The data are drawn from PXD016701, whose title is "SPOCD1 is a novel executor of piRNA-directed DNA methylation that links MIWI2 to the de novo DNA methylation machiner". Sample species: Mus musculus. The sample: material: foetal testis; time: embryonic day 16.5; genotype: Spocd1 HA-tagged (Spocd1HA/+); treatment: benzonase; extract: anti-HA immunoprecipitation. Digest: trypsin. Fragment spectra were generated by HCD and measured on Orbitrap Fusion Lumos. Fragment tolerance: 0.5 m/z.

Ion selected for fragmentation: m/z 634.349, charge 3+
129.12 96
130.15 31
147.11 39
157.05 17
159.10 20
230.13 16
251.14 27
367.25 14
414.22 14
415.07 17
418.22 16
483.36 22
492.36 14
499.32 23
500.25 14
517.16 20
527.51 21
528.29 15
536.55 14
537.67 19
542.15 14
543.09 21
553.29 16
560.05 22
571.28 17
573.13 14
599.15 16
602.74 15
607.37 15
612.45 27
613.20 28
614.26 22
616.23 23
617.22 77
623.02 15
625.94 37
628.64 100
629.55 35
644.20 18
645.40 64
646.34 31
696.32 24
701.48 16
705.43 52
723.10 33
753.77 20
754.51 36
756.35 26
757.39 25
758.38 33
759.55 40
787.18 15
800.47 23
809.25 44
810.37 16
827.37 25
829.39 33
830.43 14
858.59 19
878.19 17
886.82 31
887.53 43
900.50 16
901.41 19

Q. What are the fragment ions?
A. 129.12 y1-H2O | 645.40 y5 | 809.25 y15^2 | 759.55 y14^2 | 147.11 y1 | 758.38 y6 | 829.39 y7 | 646.34 y5 13C | 886.82 y17^2 | 756.35 b7 | 827.37 b8 | 517.16 y4 | 858.59 y16^2 | 878.19 b17^2 or y17-H2O^2 | 900.50 y8 | 414.22 b8^2 | 830.43 y7 13C | 492.36 b10-H2O^2

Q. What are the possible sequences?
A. KGVVDEQASSAALKEQLK, probability 99%

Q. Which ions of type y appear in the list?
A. y1, y4, y5, y6, y7, y8, y14, y15, y16 and y17.

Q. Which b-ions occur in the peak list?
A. b7 and b8.

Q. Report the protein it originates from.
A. Protein phosphatase 1 regulatory subunit 21 (Ppp1r21, Q3TDD9), residues 29 to 46.